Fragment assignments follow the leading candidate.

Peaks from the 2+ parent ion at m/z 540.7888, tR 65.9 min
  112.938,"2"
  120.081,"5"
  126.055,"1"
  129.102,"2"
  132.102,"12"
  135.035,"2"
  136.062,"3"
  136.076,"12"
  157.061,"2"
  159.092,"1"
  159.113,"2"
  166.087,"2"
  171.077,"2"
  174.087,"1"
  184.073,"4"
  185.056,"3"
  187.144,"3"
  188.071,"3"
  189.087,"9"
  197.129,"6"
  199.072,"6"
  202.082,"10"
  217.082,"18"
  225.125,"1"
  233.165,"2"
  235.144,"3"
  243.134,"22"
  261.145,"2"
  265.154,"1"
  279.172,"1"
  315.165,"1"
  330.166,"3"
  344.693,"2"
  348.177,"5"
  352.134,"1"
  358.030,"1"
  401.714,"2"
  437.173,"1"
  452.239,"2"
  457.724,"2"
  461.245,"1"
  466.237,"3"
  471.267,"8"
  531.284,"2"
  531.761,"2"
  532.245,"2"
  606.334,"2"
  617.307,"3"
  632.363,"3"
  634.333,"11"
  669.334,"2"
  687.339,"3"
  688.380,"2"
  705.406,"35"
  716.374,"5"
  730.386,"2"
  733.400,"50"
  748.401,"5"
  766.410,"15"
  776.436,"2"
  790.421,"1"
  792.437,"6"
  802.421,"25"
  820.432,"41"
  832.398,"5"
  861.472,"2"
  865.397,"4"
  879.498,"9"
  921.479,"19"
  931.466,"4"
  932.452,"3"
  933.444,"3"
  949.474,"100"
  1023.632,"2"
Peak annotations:
949.474	b8
733.400	b6
820.432	b7
705.406	a6
802.421	b7-H2O
243.134	y2-H2O
921.479	a8
217.082	internal SE
766.410	y6
132.102	y1
136.076	imm Y
634.333	b5
202.082	b2
879.498	y7
189.087	internal SE-CO
471.267	b4
199.072	internal SE-H2O
792.437	a7
716.374	b6-NH3
348.177	y3
748.401	y6-H2O
184.073	b2-H2O
931.466	b8-H2O
932.452	b8-NH3
466.237	b8-H2O 2+
617.307	b5-NH3
330.166	y3-H2O
185.056	b2-NH3
606.334	a5
401.714	b7-H2O 2+
261.145	y2
315.165	b3
174.087	a2
Best match: SNIRYVSEL, almost certain, 99%
Chemical formula: C47H77N13O16; Monoisotopic mass: 1079.5611 Da; Share of listed intensity explained: 83%; Protein: Mast/stem cell growth factor receptor Kit (KIT, P10721); Location: 369-377; Precursor neutral mass: 1079.563 Da

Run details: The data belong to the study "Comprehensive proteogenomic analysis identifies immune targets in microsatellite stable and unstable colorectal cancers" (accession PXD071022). The sample under study is from Homo sapiens. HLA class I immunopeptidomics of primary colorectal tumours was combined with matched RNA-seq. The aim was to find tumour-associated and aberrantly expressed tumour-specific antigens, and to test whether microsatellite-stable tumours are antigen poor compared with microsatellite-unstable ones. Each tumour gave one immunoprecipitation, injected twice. The sample: material: primary tumor tissue (colon); clinical group: gastrointestinal stromal tumor; extract: HLA class I peptides (W6/32 immunoprecipitation). The spectra come from peptides that were not subjected to protease digestion. The mass spectrometer used for acquisition was Orbitrap Ascend.